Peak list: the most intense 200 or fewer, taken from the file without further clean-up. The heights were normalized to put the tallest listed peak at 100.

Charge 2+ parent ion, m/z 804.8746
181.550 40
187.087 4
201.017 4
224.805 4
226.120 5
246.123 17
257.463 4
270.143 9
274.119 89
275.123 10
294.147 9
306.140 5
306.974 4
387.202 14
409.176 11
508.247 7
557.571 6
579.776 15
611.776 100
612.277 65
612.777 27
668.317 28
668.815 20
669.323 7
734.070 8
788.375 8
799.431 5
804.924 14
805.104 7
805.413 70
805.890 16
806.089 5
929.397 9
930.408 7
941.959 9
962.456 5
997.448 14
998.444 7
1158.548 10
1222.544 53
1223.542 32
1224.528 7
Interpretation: SWLPQDC[+57.0215]TLVDM[+15.9949]K
Chance of being right: 99%
Molecular formula: C69H109N17O23S2; Error: +1.4 ppm; Explained intensity: 66%; Cleavages seen: 5 of 12; Protein match: Bifunctional phosphoribosylaminoimidazole carboxylase/phosphoribosylaminoimidazole succinocarboxamide synthetase (Paics, Q9DCL9); Location: 179-191; Protein's organism: Mus musculus; Residues whose order the peaks leave open: S1-W2, P4-L9, M12-K13
Assignments:
294.15 y2
409.18 y3
508.25 y4
1222.54 y10
611.78 y10 2+
668.32 y11 2+
274.12 b2
387.20 b3
1158.55 y10-CH4SO
579.78 y10-CH4SO 2+
246.12 a2
226.12 internal-PQ
275.12 b2 M+1
612.28 y10 2+ M+1
612.78 y10 2+ M+2
668.82 y11 2+ M+1
669.32 y11 2+ M+2
1223.54 y10 M+1

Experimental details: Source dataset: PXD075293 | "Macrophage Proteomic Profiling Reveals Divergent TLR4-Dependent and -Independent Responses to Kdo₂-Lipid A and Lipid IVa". Sample species: Mus musculus. Experimental condition: strain: immortalized bone-marrow-derived macrophages (iBMDM); material: cells; genotype: wild type; treatment: Pam3CSK4 priming then transfected Kdo2-lipid A (double stimulation); time: 6 h priming then 24 h transfection. Proteolysis: trypsin. MS/MS on LTQ Orbitrap Elite, fragmentation by HCD.